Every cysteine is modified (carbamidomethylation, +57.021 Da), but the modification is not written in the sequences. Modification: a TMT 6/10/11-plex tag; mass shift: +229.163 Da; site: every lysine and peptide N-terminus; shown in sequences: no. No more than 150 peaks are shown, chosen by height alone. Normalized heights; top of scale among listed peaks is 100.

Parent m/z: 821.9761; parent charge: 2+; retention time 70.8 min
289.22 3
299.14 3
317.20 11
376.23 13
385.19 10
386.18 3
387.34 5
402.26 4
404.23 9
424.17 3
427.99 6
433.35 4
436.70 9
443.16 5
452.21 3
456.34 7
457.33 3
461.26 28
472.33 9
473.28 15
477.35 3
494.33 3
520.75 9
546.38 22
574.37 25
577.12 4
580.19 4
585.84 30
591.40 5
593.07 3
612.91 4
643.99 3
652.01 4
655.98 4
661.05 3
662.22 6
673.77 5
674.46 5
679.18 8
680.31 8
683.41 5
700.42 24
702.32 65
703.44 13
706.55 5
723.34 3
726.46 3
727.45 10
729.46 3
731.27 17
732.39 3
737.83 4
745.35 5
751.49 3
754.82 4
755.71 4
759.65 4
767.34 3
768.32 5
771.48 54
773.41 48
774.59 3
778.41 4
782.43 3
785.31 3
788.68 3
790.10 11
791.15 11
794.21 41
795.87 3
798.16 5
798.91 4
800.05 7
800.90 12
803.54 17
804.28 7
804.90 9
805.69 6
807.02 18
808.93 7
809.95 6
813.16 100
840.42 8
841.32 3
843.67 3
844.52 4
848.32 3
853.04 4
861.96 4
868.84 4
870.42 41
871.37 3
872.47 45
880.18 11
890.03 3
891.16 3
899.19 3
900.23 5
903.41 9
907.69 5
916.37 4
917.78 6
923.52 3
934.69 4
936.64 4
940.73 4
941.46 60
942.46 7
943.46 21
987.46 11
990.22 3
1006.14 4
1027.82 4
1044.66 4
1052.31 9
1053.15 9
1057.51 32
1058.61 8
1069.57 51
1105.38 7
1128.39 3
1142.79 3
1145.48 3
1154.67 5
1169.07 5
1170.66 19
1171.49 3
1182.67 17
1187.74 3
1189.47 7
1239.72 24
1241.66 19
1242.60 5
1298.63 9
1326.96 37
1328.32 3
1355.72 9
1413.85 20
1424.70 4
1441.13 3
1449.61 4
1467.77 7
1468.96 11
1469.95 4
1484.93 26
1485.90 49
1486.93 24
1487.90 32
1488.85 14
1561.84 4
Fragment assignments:
  402.26 y4
  473.28 y5 +A
  700.42 y7 +NI
  771.48 y8 +A
  870.42 y9 +V
  941.46 y10 +A
  1069.57 y11 +Q
  1182.67 y12 +L
  1239.72 y13 +G
  1326.96 y14 +S
  317.20 b1 +S
  404.23 b2 +S
  461.26 b3 +G
  574.37 b4 +L
  702.32 b5 +Q
  773.41 b6 +A
  872.47 b7 +V
  943.46 b8 +A
  1057.51 b9 +N
  1170.66 b10 +I
  1241.66 b11 +A
  1298.63 b12 +G
  1355.72 b13 +G
  385.19 y4-NH3
  443.16 b3-H2O
  289.22 a1
  376.23 a2
  546.38 a4
  674.46 a5
  745.35 a6
  844.52 a7
  813.16 prec-H2O++
  703.44 b5 isotope
  774.59 b6 isotope
  871.37 y9 isotope
  942.46 y10 isotope
  1058.61 b9 isotope
  1171.49 b10 isotope
  1242.60 b11 isotope
Best hit: SSGLQAVANIAGGIR
Probability correct: 99%
Error: +0.7 ppm
Cleavages seen: 13 of 14
Measured neutral mass: 1641.938 Da
Residues whose order the peaks leave open: I14-R15

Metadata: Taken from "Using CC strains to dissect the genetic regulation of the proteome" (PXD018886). Organism of origin: Mus musculus. Liver lysed in urea/EPPS, reduced, alkylated, Lys-C/trypsin digested, TMT11plex labelled with pooled reference channel, basic pH reversed-phase fractionation (12 of 24 fractions), nanoLC on Accucore C18, Orbitrap Fusion Lumos SPS-MS3. Sample details: material: liver; strain: Collaborative Cross inbred strains (mixed); mixed: 10 Collaborative Cross mice of both sexes plus pooled reference channel. Protease: trypsin. Instrument: Orbitrap Fusion Lumos, CID. Expect fragment mass errors of up to 0.5 m/z.